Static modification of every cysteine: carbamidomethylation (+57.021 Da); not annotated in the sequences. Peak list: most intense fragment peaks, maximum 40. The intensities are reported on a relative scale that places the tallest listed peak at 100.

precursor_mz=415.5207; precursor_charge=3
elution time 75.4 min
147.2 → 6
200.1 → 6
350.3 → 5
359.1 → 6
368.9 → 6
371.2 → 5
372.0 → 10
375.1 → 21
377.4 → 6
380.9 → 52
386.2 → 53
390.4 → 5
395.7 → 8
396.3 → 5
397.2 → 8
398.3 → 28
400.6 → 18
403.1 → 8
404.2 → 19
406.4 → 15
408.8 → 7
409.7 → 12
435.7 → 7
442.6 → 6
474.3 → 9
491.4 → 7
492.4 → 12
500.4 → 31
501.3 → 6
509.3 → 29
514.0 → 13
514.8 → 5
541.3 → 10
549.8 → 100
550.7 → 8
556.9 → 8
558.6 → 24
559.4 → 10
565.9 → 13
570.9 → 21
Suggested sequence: NLDFQDVLDK plus a calcium ion in place of two protons (+37.947 Da), site not determined, 0.90
Protein: RNA-splicing ligase RtcB homolog (Rtcb, Q6AYT3)
Species: Rattus norvegicus
Assigned peaks:
- 147.2: y1
- 200.1: a2
- 359.1: y6(2+)
- 375.1: y3
- 380.9: b3
- 386.2: b6(2+)
- 409.7: prec-H2O(3+)
- 435.7: b7(2+)
- 474.3: y4
- 492.4: b8(2+)
- 509.3: y8(2+)
- 549.8: b9(2+)
- 565.9: y9(2+)

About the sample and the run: Biological source: Rattus norvegicus. Enzymatic digestion was performed using trypsin. Recorded with CID fragmentation (instrument: LTQ Orbitrap Elite). MS2 resolution: low (0.5 m/z tolerance).